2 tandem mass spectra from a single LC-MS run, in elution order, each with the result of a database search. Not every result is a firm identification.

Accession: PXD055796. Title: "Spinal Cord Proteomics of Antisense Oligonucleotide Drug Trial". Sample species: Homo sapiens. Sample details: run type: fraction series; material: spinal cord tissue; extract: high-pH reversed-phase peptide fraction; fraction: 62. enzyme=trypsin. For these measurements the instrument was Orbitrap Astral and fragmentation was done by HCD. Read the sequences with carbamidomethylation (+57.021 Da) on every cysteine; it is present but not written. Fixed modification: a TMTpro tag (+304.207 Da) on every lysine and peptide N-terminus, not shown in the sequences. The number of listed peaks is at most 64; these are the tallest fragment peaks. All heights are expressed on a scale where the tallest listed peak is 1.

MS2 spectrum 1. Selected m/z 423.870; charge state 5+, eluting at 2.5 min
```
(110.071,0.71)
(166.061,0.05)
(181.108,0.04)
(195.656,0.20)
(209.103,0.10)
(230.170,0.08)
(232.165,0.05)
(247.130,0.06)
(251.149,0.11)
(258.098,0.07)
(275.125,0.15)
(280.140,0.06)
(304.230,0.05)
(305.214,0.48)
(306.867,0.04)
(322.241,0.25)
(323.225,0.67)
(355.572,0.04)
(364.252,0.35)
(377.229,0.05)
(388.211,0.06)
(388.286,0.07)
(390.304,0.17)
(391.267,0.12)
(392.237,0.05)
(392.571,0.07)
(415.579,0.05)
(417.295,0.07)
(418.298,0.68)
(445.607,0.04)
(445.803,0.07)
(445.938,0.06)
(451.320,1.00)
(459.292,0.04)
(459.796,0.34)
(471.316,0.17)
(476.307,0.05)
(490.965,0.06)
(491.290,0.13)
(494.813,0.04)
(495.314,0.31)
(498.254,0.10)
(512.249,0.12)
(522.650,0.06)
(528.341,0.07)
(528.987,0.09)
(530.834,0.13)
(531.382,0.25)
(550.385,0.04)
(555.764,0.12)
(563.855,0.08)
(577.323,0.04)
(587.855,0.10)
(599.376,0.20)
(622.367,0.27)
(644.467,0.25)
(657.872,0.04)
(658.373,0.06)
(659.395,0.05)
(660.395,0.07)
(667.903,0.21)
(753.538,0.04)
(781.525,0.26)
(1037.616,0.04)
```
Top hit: no confident match

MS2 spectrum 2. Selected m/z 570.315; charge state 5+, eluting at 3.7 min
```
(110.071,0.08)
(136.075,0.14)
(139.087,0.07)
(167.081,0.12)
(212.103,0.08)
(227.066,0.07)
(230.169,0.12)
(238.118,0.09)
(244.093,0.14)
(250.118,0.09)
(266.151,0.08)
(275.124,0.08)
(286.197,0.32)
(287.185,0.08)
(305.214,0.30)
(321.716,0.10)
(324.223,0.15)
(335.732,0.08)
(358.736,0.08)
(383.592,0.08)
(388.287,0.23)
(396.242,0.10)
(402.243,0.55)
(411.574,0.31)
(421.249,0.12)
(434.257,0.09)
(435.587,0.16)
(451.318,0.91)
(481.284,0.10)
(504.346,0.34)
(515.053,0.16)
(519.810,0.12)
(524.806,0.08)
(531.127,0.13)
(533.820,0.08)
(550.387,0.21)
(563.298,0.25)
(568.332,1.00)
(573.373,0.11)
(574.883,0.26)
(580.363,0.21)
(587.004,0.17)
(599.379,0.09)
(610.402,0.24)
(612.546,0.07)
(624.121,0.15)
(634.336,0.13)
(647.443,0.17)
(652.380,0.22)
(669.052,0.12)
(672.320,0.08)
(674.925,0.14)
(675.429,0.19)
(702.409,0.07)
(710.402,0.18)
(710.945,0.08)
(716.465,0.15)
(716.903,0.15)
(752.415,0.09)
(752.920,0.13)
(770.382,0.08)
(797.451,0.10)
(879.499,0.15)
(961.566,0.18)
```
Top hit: EEAKS(+79.97)PAEAKS(+79.97)PVK, 99%
Modified residues: phosphorylation on S5 and phosphorylation on S11
Formula: C95[13C]28H209N21[15N]8O41P2
Backbone bonds with an ion: 7 of 13
Species: Homo sapiens
Stretches of unproven order: S5-S11
Fragment ions: 305.214 cleaved tag, 324.223 y3^2+, 358.736 y4-H3PO4^2+, 434.257 b1, 451.318 y1, 533.820 b4^2+, 550.387 y2, 563.298 b2, 568.332 b5-H3PO4^2+, 574.883 y5-H3PO4^2+, 610.402 y6-H3PO4^2+, 634.336 b3, 647.443 y3, 652.380 b7-H3PO4^2+, 674.925 y7-H3PO4^2+, 675.429 y7-H3PO4^2+ 13C, 716.465 y4-H3PO4, 716.903 b8-H3PO4^2+, 752.415 b9-H3PO4^2+, 752.920 b9-H3PO4^2+ 13C